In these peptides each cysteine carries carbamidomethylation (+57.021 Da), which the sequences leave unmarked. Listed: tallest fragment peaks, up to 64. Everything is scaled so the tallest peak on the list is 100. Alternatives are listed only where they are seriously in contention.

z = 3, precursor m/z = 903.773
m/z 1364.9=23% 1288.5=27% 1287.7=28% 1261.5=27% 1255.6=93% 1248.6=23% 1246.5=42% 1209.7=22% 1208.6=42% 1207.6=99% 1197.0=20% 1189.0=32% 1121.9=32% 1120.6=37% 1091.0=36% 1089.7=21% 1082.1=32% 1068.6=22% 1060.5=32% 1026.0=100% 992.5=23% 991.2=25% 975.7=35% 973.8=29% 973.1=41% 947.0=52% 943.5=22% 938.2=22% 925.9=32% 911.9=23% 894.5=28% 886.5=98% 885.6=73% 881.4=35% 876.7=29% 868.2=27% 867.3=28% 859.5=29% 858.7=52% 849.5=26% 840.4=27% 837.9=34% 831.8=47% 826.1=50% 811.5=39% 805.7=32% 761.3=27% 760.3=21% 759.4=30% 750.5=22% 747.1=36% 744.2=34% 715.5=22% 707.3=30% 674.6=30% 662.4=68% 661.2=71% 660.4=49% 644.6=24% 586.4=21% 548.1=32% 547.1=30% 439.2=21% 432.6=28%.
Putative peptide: TVWGSPSDLSSAVGSASFDVVLDNNGK [99%]
Chemical formula: C117H181N31O43; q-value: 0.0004; From protein: NAD-dependent epimerase/dehydratase domain-containing protein (KP509_26G018800, A0A8T2RKH5); Protein positions: 153-179
Annotation:
m/z 1364.9=23%[?] 1288.5=27%[b13 13C] 1287.7=28%[b13] 1261.5=27%[?] 1255.6=93%[y25^2+] 1248.6=23%[?] 1246.5=42%[?] 1209.7=22%[?] 1208.6=42%[y11 13C] 1207.6=99%[y11] 1197.0=20%[b24^2+] 1189.0=32%[?] 1121.9=32%[?] 1120.6=37%[y10] 1091.0=36%[?] 1089.7=21%[?] 1082.1=32%[b22^2+] 1068.6=22%[?] 1060.5=32%[?] 1026.0=100%[b21^2+] 992.5=23%[?] 991.2=25%[?] 975.7=35%[?] 973.8=29%[y9] 973.1=41%[?] 947.0=52%[?] 943.5=22%[b9] 938.2=22%[?] 925.9=32%[?] 911.9=23%[?] 894.5=28%[?] 886.5=98%[?] 885.6=73%[?] 881.4=35%[?] 876.7=29%[?] 868.2=27%[?] 867.3=28%[?] 859.5=29%[y8 13C] 858.7=52%[y8] 849.5=26%[?] 840.4=27%[y17^2+ or y8-H2O] 837.9=34%[?] 831.8=47%[?] 826.1=50%[?] 811.5=39%[?] 805.7=32%[?] 761.3=27%[y15^2+] 760.3=21%[?] 759.4=30%[y7] 750.5=22%[?] 747.1=36%[?] 744.2=34%[?] 715.5=22%[b7] 707.3=30%[?] 674.6=30%[y13-H2O^2+] 662.4=68%[?] 661.2=71%[?] 660.4=49%[y6] 644.6=24%[b13^2+] 586.4=21%[?] 548.1=32%[?] 547.1=30%[y5] 439.2=21%[?] 432.6=28%[?].

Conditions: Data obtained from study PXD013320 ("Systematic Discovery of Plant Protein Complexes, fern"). The sample was taken from Ceratopteris richardii. Recorded for this sample: run type: fraction series; material: frond extract; extract: native extract, size exclusion chromatography. The proteins underwent trypsin digestion. Acquisition instrument: Orbitrap Fusion. MS2 resolution: low (0.5 m/z tolerance).